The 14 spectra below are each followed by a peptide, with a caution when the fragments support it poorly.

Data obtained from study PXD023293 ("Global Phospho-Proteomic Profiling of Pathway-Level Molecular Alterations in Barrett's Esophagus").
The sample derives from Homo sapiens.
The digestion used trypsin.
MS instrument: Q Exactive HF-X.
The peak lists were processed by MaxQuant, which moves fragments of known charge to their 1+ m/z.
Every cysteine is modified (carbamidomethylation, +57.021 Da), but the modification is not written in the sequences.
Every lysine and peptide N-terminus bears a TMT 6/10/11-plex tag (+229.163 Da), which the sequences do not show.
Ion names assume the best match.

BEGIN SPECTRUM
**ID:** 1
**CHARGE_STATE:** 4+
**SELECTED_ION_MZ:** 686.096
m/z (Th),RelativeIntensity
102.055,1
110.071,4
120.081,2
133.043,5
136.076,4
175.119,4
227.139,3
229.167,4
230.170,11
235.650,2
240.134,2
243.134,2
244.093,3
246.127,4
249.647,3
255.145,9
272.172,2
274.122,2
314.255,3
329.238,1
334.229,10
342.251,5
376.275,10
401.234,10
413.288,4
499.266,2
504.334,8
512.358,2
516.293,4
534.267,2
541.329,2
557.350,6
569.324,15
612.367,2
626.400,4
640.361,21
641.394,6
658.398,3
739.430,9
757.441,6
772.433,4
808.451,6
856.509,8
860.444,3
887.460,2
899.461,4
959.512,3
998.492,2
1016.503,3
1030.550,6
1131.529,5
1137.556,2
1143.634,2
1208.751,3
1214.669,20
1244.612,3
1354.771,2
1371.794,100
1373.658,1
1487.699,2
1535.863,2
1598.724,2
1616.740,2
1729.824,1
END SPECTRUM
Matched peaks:
376.275	y1
504.334	y2
641.394	y3
772.433	y4
887.460	y5
1016.503	y6
1131.529	y7
1244.612	y8
1373.658	y9
1487.699	y10
1616.740	y11
1729.824	y12
401.234	b2
569.324	b4
640.361	b5
739.430	b6
899.461	b7
998.492	y6-18
1598.724	y11-18
541.329	a4
612.367	a5
240.134	int(PAA)
102.055	imm(E)
110.071	imm(H)
133.043	imm(C(cam))
230.170	tag ion
Call: GNPAAVCLLENELDEDMHQK
Probability correct: 99%
Alternative assignments: n/a
Share of listed intensity explained: 35%; Neutral mass: 2740.355 Da

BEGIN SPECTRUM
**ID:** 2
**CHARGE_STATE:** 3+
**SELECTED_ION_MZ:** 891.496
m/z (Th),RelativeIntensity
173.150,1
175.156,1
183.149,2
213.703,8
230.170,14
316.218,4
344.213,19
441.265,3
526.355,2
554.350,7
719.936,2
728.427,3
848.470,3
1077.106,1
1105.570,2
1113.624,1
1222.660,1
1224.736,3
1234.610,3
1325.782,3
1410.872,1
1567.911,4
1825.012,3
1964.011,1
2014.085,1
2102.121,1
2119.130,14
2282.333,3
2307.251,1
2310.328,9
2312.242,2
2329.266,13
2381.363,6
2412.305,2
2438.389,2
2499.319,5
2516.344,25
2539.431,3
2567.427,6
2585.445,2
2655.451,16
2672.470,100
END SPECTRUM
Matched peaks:
848.470	y6
1105.570	y8
1234.610	y9
2119.130	y15
2329.266	y17
344.213	b1
441.265	b2
554.350	b3
1224.736	b7
1325.782	b8
719.936	b9^2
1567.911	b10
1825.012	b12
2310.328	b14
2381.363	b15
2438.389	b16
2567.427	b17
2312.242	y17-17
316.218	a1
526.355	a3
2282.333	a14
2539.431	a17
2672.470	p
230.170	tag ion
Call: NPLPSKETIEQEKQAGES
Probability correct: 99%
Alternative assignments: n/a
Share of listed intensity explained: 76%; Neutral mass: 2671.466 Da

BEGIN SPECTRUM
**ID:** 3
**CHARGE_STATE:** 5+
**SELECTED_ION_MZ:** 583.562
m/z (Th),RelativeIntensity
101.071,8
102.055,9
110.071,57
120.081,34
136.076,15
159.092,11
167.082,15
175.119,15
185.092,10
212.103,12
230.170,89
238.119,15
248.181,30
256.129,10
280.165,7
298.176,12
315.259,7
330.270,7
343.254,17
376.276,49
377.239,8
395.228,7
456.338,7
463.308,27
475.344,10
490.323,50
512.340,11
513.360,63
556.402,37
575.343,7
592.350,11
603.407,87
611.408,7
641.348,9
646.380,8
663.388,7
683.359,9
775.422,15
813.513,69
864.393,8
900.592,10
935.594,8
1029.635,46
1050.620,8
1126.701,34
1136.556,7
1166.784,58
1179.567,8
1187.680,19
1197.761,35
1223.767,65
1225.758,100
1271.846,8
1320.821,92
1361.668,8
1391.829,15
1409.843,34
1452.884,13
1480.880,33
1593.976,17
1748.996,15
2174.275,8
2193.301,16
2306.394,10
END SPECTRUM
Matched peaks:
175.119	y1
813.513	y5
1223.767	y9
1320.821	y10
900.592	b4
1029.635	b5
1225.758	b7
1409.843	b9
1480.880	b10
1593.976	b11
1391.829	b9-18
1197.761	a7
1452.884	a10
238.119	int(PSA-18)
256.129	int(PSA)
280.165	int(PSL-18)
298.176	int(PSL)
395.228	int(LPPS)
102.055	imm(E)
230.170	tag ion
Call: ALEKEPVPSALPPSLIPPSKR
Probability correct: 98%
Alternative assignments: n/a
Share of listed intensity explained: 45%; Neutral mass: 2912.774 Da

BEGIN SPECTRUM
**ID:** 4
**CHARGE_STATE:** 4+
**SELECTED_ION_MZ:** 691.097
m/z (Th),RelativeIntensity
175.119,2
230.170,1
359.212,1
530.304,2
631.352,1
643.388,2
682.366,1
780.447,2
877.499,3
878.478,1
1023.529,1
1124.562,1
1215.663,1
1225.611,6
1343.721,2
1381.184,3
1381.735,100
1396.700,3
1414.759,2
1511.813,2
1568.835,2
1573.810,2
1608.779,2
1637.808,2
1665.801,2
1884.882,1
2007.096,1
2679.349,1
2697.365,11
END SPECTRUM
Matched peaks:
175.119	y1
530.304	y5
643.388	y6
780.447	y7
877.499	y8
1124.562	y10
1637.808	b10
1884.882	b12
1573.810	b10-64
1381.184	p^2
230.170	tag ion
Call: QM(ox)EKDETVSDCSPHIANIGR
Probability correct: 90%
Alternative assignments: n/a
Share of listed intensity explained: 13%; Neutral mass: 2760.359 Da

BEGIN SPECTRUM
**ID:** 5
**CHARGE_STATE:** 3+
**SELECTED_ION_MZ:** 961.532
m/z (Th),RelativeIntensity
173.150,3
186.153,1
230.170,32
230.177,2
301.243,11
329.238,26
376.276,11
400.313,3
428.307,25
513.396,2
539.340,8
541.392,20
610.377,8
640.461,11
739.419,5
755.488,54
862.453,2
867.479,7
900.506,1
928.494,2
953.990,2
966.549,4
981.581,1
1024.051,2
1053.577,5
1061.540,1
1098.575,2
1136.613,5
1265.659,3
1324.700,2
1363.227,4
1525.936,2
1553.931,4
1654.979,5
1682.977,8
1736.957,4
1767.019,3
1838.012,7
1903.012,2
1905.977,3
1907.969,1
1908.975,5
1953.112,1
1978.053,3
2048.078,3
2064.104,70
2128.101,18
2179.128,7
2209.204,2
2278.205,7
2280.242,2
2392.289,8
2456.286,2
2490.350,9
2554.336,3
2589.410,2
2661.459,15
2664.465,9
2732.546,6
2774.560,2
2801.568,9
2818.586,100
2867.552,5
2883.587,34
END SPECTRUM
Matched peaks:
376.276	y1
539.340	y2
610.377	y3
739.419	y4
867.479	y5
966.549	y6
1053.577	y7
2128.101	y14
2554.336	y18
329.238	b1
428.307	b2
541.392	b3
640.461	b4
755.488	b5
981.581	b7
1553.931	b10
1682.977	b11
1136.613	y8-64
1265.659	y9-64
1736.957	y11-64
1838.012	y12-64
2064.104	y14-64
2179.128	y15-64
2278.205	y16-64
2490.350	y18-64
2209.204	b16-64
2280.242	b17-64
301.243	a1
400.313	a2
513.396	a3
1525.936	a10
1654.979	a11
928.494	int(PETNKE)
230.170	tag ion
Call: VVIVDPETNKEM(ox)SVQEAYK
Probability correct: 99%
Alternative assignments: n/a
Share of listed intensity explained: 62%; Neutral mass: 2881.574 Da

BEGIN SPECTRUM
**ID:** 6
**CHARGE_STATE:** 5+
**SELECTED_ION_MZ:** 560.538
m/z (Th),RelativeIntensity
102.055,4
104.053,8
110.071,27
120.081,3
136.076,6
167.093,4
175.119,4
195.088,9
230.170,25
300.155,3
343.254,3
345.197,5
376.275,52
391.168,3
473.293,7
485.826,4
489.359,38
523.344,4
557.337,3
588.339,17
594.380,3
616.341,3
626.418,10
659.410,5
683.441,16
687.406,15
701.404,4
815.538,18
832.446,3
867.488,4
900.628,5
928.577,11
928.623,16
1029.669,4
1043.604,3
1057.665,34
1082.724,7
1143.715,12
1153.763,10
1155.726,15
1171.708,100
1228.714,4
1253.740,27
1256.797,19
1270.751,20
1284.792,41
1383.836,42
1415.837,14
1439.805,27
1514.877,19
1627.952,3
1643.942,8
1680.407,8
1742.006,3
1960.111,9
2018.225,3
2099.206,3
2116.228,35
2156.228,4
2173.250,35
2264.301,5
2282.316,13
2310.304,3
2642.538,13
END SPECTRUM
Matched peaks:
376.275	y1
489.359	y2
626.418	y3
683.441	y4
1155.726	y6
1270.751	y7
1383.836	y8
1514.877	y9
1627.952	y10
1742.006	y11
345.197	b1
815.538	b3
928.623	b4
1057.665	b5
1171.708	b6
1284.792	b7
1415.837	b8
1643.942	b10
2116.228	b12
2173.250	b13
2310.304	b14
2099.206	b12-17
2156.228	b13-17
900.628	a4
1029.669	a5
1143.715	a6
1256.797	a7
2282.316	a14
167.093	int(GH-28)
195.088	int(GH)
473.293	int(DK)
701.404	int(LDKD)
102.055	imm(E)
104.053	imm(M)
110.071	imm(H)
230.170	tag ion
Call: DIKLENLMLDKDGHIK
Probability correct: 50%
Alternative assignments: DLKLENLMLDKDGHIK [50%]
These differ only by I and L, which have the same mass.
Neutral mass: 2797.654 Da

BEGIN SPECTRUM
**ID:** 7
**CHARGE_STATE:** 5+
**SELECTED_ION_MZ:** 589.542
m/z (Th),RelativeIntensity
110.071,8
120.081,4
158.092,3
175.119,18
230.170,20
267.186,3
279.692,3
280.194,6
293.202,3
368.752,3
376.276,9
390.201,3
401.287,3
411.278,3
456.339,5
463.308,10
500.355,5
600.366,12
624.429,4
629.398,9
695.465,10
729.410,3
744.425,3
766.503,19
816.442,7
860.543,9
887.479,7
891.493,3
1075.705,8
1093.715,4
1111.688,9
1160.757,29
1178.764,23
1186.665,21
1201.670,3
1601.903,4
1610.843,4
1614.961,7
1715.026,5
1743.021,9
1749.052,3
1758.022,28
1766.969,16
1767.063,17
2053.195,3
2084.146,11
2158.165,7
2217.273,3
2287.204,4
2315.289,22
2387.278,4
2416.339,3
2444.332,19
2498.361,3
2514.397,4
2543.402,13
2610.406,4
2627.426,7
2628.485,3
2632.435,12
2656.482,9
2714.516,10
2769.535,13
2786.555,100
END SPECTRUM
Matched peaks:
175.119	y1
401.287	y3
500.355	y4
629.398	y5
744.425	y6
891.493	y7
1201.670	y10
1758.022	y13
2084.146	y16
390.201	b1
860.543	b3
1186.665	b6
1614.961	b8
1743.021	b9
2053.195	b12
2315.289	b14
2444.332	b15
2543.402	b16
2656.482	b17
158.092	y1-17
1715.026	a9
2416.339	a15
2628.485	a17
120.081	imm(F)
230.170	tag ion
Call: CIKPNDAKQPGRFDEVLIR
Probability correct: 99%
Alternative assignments: n/a
Share of listed intensity explained: 37%; Neutral mass: 2942.674 Da

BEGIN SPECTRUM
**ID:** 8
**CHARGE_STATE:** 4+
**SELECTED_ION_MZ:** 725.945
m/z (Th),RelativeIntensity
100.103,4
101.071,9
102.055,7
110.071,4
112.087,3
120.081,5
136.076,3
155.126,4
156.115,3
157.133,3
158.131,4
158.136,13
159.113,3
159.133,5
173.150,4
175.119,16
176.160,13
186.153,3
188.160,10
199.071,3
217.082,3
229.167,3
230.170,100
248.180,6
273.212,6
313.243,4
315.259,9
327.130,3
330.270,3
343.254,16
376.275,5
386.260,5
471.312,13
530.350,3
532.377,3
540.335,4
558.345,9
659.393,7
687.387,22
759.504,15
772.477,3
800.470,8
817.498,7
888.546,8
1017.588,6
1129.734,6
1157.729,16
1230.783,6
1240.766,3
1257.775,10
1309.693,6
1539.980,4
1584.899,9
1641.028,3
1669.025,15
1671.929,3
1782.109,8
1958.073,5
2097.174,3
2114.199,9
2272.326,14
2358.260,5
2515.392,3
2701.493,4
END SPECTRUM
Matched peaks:
376.275	y1
1539.980	b9
1669.025	b10
1782.109	b11
1641.028	a10
101.071	imm(Q)
102.055	imm(E)
230.170	tag ion
Call: KKPAGPSVSELIVQAASSSK
Probability correct: 60%
Alternative assignments: n/a
Neutral mass: 2899.751 Da

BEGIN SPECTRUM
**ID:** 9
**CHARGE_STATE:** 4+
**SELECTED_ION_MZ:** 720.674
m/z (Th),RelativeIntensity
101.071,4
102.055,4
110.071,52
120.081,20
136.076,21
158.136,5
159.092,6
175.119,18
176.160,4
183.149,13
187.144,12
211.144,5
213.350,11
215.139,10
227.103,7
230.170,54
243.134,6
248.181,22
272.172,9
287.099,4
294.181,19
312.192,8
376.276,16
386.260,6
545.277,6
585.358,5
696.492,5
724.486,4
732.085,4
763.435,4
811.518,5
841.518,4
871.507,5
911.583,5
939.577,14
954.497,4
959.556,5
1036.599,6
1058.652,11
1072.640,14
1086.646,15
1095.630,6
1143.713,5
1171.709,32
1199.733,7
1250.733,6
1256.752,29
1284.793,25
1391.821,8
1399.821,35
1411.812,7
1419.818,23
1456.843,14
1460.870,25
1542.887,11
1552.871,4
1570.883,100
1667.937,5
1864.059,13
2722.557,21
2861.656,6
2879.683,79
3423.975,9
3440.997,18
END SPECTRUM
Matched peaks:
175.119	y1
1036.599	y6
1250.733	y8
1460.870	y10
724.486	b2
811.518	b3
939.577	b4
1086.646	b5
1199.733	b6
1256.752	b7
1419.818	b8
696.492	a2
911.583	a4
1058.652	a5
1391.821	a8
2879.683	p
294.181	int(PIT-18)
312.192	int(PIT)
101.071	imm(Q)
102.055	imm(E)
110.071	imm(H)
120.081	imm(F)
136.076	imm(Y)
230.170	tag ion
Call: KHSQFIGYPITLFVEKER
Probability correct: 99%
Alternative assignments: n/a
Share of listed intensity explained: 47%; Neutral mass: 2878.667 Da

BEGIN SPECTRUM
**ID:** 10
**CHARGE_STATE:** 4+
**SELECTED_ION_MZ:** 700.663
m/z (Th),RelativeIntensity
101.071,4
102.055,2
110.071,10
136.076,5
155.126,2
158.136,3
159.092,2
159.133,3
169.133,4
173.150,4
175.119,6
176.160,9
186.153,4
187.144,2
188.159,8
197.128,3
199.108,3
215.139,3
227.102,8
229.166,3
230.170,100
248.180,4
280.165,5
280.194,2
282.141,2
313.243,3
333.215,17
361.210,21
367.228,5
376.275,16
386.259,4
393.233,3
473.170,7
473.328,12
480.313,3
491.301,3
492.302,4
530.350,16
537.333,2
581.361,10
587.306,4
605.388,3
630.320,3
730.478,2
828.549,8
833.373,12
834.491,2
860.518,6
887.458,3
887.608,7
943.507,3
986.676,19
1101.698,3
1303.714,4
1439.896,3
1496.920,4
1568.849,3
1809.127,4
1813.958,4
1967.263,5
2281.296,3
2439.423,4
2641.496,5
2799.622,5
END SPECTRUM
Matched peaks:
376.275	y1
473.328	y2
530.350	y3
887.608	y4
986.676	y5
1101.698	y6
1439.896	y9
1496.920	y10
1967.263	y12
2439.423	y16
361.210	b1
587.306	b3
833.373	b5
1303.714	b7
1813.958	b12
333.215	a1
2799.622	p
473.170	int(PEMD)
943.507	int(PEMDLK)
101.071	imm(Q)
102.055	imm(E)
230.170	tag ion
Call: MPEMDLKGPQLDVKGPK
Probability correct: 99%
Alternative assignments: n/a
Share of listed intensity explained: 61%; Neutral mass: 2798.623 Da

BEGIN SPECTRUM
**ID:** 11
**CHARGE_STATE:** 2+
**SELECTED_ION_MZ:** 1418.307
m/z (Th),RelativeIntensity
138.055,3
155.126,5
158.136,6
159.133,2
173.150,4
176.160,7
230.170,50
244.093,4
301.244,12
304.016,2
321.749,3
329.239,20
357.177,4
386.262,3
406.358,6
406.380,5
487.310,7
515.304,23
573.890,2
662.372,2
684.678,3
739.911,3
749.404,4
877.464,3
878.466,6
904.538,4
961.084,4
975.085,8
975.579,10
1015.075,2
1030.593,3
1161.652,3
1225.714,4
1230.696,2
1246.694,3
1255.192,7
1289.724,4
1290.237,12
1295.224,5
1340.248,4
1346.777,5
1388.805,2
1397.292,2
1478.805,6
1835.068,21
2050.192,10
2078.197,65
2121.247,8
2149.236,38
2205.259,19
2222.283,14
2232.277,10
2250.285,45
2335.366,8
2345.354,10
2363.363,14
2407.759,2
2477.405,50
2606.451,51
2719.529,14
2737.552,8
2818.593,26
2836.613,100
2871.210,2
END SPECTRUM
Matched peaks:
329.239	b1
386.262	b2
515.304	b3
662.372	b4
749.404	b5
877.464	b7
1835.068	b11
1030.593	b13-17^2
2345.354	b16-17
301.244	a1
487.310	a3
230.170	tag ion
Call: VGEFSGANKEKLEATINELV
Probability correct: 90%
Alternative assignments: n/a
Share of listed intensity explained: 20%; Neutral mass: 2834.599 Da

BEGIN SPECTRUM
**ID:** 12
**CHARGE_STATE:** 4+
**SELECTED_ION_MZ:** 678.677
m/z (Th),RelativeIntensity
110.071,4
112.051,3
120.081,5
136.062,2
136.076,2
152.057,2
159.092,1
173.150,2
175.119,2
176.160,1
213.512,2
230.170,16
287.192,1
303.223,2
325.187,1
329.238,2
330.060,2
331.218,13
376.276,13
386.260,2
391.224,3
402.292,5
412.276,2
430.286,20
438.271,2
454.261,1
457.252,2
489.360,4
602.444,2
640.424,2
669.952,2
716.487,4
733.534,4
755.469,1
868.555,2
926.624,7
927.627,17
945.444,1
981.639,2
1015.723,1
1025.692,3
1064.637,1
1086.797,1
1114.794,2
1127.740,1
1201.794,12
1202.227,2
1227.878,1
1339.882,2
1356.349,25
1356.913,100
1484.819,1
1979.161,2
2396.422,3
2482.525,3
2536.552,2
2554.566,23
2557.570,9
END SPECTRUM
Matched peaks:
376.276	y1
733.534	y2
1064.637	y5
1484.819	y8
1015.723	b3
1114.794	b4
1227.878	b5
1979.161	b11
1086.797	a4
1356.349	p^2
120.081	imm(F)
230.170	tag ion
Call: KKAVLFCLSEDKK
Probability correct: 99%
Alternative assignments: n/a
Share of listed intensity explained: 20%; Neutral mass: 2710.679 Da

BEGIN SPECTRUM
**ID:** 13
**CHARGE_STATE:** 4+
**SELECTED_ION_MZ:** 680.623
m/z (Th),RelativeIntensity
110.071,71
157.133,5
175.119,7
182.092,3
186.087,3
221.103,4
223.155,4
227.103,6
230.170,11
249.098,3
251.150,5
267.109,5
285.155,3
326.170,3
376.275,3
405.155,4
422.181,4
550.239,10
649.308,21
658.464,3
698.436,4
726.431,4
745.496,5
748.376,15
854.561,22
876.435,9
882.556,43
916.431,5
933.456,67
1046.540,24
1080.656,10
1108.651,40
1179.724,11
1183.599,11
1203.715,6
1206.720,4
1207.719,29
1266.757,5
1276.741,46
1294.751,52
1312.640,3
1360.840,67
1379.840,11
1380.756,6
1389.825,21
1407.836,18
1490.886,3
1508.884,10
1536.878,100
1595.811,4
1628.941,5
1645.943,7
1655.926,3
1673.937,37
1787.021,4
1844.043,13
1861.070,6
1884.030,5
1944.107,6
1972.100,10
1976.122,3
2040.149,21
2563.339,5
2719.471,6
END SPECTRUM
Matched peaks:
175.119	y1
422.181	y3
550.239	y4
649.308	y5
748.376	y6
876.435	y7
933.456	y8
1046.540	y9
1183.599	y10
1312.640	y11
658.464	b2
745.496	b3
882.556	b4
1108.651	b6
1207.719	b7
1294.751	b8
1407.836	b9
1536.878	b10
1673.937	b11
1787.021	b12
1844.043	b13
1972.100	b14
405.155	y3-17
267.109	y4-17^2
916.431	y8-17
1276.741	b8-18
1389.825	b9-18
1655.926	b11-18
854.561	a4
1080.656	a6
1179.724	a7
1266.757	a8
1379.840	a9
1508.884	a10
1645.943	a11
1944.107	a14
2719.471	p
186.087	int(GQ)
223.155	int(HL-28)
227.103	int(PE)
251.150	int(HL)
285.155	int(GQV)
326.170	int(PEV)
110.071	imm(H)
230.170	tag ion
Call: AKSHPEVSIEHLGQVVQCSR
Probability correct: 99%
Alternative assignments: n/a
Share of listed intensity explained: 83%; Neutral mass: 2718.463 Da

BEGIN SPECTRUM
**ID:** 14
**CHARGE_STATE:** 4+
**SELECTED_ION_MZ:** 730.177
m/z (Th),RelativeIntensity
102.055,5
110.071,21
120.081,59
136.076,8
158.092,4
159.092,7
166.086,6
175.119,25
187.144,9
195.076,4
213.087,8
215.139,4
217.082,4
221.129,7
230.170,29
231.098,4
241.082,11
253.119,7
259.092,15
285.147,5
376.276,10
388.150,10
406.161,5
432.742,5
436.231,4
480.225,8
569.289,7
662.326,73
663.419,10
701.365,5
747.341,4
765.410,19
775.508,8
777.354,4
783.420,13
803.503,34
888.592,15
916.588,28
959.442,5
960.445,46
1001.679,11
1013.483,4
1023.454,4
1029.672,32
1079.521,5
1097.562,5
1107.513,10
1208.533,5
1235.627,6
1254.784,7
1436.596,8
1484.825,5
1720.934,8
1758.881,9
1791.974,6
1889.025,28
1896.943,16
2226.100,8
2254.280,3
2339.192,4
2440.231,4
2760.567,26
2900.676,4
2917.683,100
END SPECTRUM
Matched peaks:
175.119	y1
663.419	y5
1720.934	y12
1791.974	y13
1889.025	y14
803.503	b3
916.588	b4
1029.672	b5
1254.784	b8
158.092	y1-17
775.508	a3
888.592	a4
1001.679	a5
2917.683	p
102.055	imm(E)
136.076	imm(Y)
159.092	imm(W)
230.170	tag ion
Call: KSELLPAGWNNNKDLYVLR
Probability correct: 90%
Alternative assignments: n/a
Share of listed intensity explained: 42%; Neutral mass: 2916.679 Da